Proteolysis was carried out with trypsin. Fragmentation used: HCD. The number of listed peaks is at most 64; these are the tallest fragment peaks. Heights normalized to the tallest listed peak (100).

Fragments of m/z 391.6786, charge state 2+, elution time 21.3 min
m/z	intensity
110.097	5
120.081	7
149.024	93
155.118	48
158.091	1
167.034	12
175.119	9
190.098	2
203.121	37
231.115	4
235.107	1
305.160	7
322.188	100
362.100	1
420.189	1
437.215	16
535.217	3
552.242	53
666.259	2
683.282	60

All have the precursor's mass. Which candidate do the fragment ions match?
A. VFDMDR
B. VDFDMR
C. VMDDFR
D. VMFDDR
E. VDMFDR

VMDDFR (C). b and y ions matched: 2 for A, 2 for B, 6 for C, 4 for D and 3 for E.

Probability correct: 99%
Labelled peaks: 120.081 (immonium F); 158.091 (y1-NH3+); 175.119 (y1+); 203.121 (a2+); 231.115 (b2+); 305.160 (y2-NH3+); 322.188 (y2+); 362.100 (internal-MDD); 420.189 (y3-NH3+); 437.215 (y3+); 535.217 (y4-NH3+); 552.242 (y4+); 666.259 (y5-NH3+); 683.282 (y5+)